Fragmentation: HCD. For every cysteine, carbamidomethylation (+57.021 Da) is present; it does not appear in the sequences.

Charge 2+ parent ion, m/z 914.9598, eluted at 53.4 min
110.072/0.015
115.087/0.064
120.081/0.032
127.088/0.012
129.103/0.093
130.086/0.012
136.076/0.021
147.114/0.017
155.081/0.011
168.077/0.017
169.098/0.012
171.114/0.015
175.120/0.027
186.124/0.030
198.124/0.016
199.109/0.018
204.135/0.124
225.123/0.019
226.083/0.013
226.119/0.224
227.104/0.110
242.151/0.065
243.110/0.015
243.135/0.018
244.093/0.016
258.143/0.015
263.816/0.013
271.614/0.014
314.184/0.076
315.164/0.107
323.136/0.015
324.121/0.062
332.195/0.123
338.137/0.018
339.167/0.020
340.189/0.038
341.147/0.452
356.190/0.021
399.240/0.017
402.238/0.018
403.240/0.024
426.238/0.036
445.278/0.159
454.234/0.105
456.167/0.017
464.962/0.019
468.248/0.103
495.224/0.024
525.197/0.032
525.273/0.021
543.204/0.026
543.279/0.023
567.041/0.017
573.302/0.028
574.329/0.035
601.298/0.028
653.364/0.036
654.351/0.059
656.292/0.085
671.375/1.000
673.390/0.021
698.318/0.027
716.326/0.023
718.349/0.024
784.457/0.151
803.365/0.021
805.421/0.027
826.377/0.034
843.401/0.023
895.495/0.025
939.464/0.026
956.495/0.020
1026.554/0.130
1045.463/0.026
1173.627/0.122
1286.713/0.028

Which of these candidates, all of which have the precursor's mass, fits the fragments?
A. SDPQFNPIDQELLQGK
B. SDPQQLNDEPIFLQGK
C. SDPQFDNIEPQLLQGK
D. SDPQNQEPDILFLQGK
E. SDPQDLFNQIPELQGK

Final answer: E, SDPQDLFNQIPELQGK. b and y ions that find a matching peak: 4 for A, 4 for B, 4 for C, 4 for D and 14 for E.

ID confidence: secure
Peaks accounted for: imm F (120.08), y1-18 (129.10), y1-17 (130.09), y1 (147.11), y2-18 (186.12), internal PQ-28 (198.12), internal PE-28 (199.11), y2 (204.14), internal EL-18 (225.12), internal PQ (226.12), internal PE (227.10), internal QI (242.15), internal NQ (243.11), internal EL (243.14), internal QD (244.09), y3-18 (314.18), y3-17 (315.16), y3 (332.20), internal IPE (340.19), internal DPQ (341.15), y4 (445.28), internal PQDL (454.23), internal QIPE (468.25), b5-18 (525.20), internal PELQG (525.27), b5 (543.20), y5 (574.33), internal PQDLF (601.30), y6-18 (653.36), y6-17 (654.35), b6 (656.29), y6 (671.38), y7 (784.46), b7 (803.37), y14-17^2 (805.42), y8-17 (895.50), y9 (1026.55), b9 (1045.46), y10 (1173.63), y11 (1286.71)